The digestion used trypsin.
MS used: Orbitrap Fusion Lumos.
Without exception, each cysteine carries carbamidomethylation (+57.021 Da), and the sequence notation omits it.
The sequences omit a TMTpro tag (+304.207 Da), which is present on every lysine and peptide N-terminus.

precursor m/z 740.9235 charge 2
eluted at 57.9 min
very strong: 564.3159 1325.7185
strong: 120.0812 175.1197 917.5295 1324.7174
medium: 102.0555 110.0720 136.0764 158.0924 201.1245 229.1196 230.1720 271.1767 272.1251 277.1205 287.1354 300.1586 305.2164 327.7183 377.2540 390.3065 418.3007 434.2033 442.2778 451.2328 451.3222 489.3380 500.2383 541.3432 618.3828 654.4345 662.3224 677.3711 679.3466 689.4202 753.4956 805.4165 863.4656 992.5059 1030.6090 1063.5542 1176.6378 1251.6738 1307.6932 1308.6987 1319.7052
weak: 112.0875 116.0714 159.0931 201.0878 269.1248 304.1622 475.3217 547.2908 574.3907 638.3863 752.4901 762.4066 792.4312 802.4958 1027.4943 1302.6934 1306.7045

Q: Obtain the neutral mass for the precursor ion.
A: 1479.832 Da; that is (m/z − 1.00728) times 2.

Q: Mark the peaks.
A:
* 175.1197 = y1 +R
* 304.1622 = y2 +E
* 451.2328 = y3 +F
* 564.3159 = y4 +L
* 679.3466 = y5 +D
* 792.4312 = y6 +L
* 863.4656 = y7 +A
* 992.5059 = y8 +E
* 1063.5542 = y9 +A
* 418.3007 = b1 +L
* 489.3380 = b2 +A
* 618.3828 = b3 +E
* 689.4202 = b4 +A
* 802.4958 = b5 +L
* 917.5295 = b6 +D
* 1030.6090 = b7 +L
* 158.0924 = y1-NH3
* 287.1354 = y2-NH3
* 434.2033 = y3-NH3
* 547.2908 = y4-NH3
* 662.3224 = y5-NH3
* 390.3065 = a1
* 201.0878 = internal AE
* 201.1245 = internal LD-CO
* 229.1196 = internal LD
* 272.1251 = internal AEA
* 277.1205 = internal FE
* 300.1586 = internal ALD
* 102.0555 = immonium E
* 112.0875 = immonium R-NH3
* 120.0812 = immonium F
* 305.2164 = tag ion

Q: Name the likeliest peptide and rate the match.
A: LAEALDLFER
Probability correct: 99%

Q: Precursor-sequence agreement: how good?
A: We calculate m/z 740.9202, so the error is +4.5 ppm.